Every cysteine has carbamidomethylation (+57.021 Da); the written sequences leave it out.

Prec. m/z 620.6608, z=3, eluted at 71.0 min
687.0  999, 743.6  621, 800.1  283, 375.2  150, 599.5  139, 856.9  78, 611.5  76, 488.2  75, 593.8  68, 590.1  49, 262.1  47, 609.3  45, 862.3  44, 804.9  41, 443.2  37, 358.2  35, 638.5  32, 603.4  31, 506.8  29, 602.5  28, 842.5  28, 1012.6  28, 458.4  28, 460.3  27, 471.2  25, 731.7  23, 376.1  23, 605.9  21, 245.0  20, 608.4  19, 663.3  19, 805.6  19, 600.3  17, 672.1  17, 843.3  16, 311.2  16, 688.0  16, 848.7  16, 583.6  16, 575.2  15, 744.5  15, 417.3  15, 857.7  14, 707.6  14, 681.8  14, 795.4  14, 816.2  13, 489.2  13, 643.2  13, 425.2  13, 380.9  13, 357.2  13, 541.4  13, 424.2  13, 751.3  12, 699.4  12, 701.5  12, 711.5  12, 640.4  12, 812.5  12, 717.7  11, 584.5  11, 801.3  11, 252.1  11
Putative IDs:
- M[+15.9949]NLIPTVIETTNRGER	90%
Modifications: oxidation on M1
Molecular formula: C77H134N24O27S
Theoretical neutral mass: 1858.9571 Da
Precursor mass error: +1.9 ppm
Bonds covered: 5 of 15
Source protein: ATP-dependent Clp protease proteolytic subunit (clpP, A6QF76)
Protein positions: 1-16
Order not fixed by the main ion series: T6-R16
Identified fragments:
687.0  999 y12^2, 743.6  621 y13^2, 800.1  283 y14^2, 375.2  150 b3, 599.5  139 ?, 856.9  78 y15^2, 611.5  76 ?, 488.2  75 b4, 593.8  68 ?, 590.1  49 ?, 262.1  47 b2, 609.3  45 ?, 862.3  44 ?, 804.9  41 ?, 443.2  37 ?, 358.2  35 b3-17, 638.5  32 y11^2, 603.4  31 ?, 506.8  29 ?, 602.5  28 ?, 842.5  28 ?, 1012.6  28 ?, 458.4  28 y12^3, 460.3  27 ?, 471.2  25 b4-17, 731.7  23 ?, 376.1  23 b3 M+1, 605.9  21 ?, 245.0  20 ?, 608.4  19 ?, 663.3  19 ?, 805.6  19 ?, 600.3  17 ?, 672.1  17 ?, 843.3  16 ?, 311.2  16 ?, 688.0  16 ?, 848.7  16 ?, 583.6  16 ?, 575.2  15 ?, 744.5  15 ?, 417.3  15 ?, 857.7  14 ?, 707.6  14 ?, 681.8  14 ?, 795.4  14 ?, 816.2  13 ?, 489.2  13 b4 M+1, 643.2  13 ?, 425.2  13 ?, 380.9  13 ?, 357.2  13 ?, 541.4  13 ?, 424.2  13 ?, 751.3  12 ?, 699.4  12 ?, 701.5  12 ?, 711.5  12 ?, 640.4  12 ?, 812.5  12 ?, 717.7  11 ?, 584.5  11 ?, 801.3  11 ?, 252.1  11 ?

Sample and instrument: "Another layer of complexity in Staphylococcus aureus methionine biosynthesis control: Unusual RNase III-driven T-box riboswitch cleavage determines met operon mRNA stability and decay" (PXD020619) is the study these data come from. Sample source (organism): Staphylococcus aureus subsp. aureus str. Newman. Experimental condition: strain: Newman; material: cells; medium: chemically defined medium without methionine; treatment: methionine addition after methionine deprivation; dose: 10 mM methionine; time: 240 min after methionine addition; method: Orbitrap Elite, label-free. The proteins underwent trypsin digestion. The fragments were produced by CID. Fragments were measured at unit resolution, so match them within 0.5 m/z.